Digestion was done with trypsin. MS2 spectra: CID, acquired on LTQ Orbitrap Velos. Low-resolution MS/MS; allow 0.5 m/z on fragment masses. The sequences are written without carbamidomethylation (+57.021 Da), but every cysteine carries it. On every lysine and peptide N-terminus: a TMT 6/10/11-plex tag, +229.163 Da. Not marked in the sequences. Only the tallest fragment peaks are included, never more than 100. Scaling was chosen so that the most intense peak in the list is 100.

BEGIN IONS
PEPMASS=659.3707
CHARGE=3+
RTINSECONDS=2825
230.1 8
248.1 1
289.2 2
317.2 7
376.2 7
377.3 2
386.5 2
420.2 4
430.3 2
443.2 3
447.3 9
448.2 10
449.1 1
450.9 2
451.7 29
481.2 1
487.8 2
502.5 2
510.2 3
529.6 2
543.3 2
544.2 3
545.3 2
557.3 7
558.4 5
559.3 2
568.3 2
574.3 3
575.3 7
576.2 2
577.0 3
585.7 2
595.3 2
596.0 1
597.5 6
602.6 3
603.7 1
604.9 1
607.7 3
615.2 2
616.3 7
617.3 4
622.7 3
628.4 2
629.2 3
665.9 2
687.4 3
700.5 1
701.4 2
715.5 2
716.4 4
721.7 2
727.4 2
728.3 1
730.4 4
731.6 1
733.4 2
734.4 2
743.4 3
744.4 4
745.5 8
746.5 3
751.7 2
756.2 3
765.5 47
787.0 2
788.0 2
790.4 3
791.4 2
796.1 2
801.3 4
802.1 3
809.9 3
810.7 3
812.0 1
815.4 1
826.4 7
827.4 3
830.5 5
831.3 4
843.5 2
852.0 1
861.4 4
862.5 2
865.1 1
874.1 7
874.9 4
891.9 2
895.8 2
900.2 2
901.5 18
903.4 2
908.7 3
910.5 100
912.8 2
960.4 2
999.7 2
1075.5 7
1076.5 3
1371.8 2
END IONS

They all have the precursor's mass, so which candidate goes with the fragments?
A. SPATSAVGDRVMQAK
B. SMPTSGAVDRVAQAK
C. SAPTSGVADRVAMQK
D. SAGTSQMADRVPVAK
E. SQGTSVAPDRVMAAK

Select B (SMPTSGAVDRVAQAK). b and y ion matches: 15 for A, 23 for B, 10 for C, 10 for D and 13 for E.

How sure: firm, 99%
Assigned peaks: y1+ = 376.2, y2+ = 447.3, y3+ = 575.3, y5+ = 745.5, y6+ = 901.5, y6++ = 451.7, y12++ = 716.4, y14++ = 830.5, b1+ = 317.2, b2+ = 448.2, b6+ = 790.4, b7+ = 861.4, b9+ = 1075.5, b10++ = 616.3, y3-H2O+ = 557.3, a1+ = 289.2, a2+ = 420.2, y1+ isotope = 377.3, b2+ isotope = 449.1, y3+ isotope = 576.2, y5+ isotope = 746.5, b7+ isotope = 862.5, b9+ isotope = 1076.5